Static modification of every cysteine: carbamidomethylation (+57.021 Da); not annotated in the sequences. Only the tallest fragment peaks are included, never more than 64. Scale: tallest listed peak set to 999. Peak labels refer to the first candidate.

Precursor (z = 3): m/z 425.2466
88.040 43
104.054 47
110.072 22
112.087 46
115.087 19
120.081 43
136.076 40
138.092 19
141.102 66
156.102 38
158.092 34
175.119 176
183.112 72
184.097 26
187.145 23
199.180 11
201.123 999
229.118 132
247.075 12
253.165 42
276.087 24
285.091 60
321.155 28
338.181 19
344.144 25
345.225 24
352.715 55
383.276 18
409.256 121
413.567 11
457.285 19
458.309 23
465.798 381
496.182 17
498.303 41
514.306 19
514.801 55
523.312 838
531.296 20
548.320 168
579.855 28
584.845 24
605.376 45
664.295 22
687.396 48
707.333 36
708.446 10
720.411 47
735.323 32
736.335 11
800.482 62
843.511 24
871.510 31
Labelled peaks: 88.04 -> a_1+; 112.09 -> immonium R-NH3; 136.08 -> immonium Y; 158.09 -> y_1-NH3+; 175.12 -> y_1+; 201.12 -> a_2+; 229.12 -> b_2+; 321.16 -> y_2-NH3+; 338.18 -> y_2+; 344.14 -> b_3+; 352.72 -> y_5++; 383.28 -> int. LLR; 409.26 -> y_6++; 457.29 -> y_7-NH3++; 465.80 -> y_7++; 498.30 -> int. DLLR; 514.31 -> y_8-H2O++; 514.80 -> y_8-NH3++; 523.31 -> y_8++; 531.30 -> y_4-NH3+; 548.32 -> y_4+; 579.86 -> y_9++; 687.40 -> y_5-NH3+; 800.48 -> y_6-NH3+
Top candidate: DLDLLRPIYR
Estimated confidence: confident, 99%
Modified residues: none | Elemental formula: C58H96N16O16 | Mass error: -0.8 ppm | Intensity explained: 80% | Bond coverage: 8 of 9 | Taxon: Frankia alni | Observed mass: 1272.718 Da

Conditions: Sample species: Frankia alni ACN14a. The digesting enzyme was trypsin. The spectra were recorded on Q Exactive.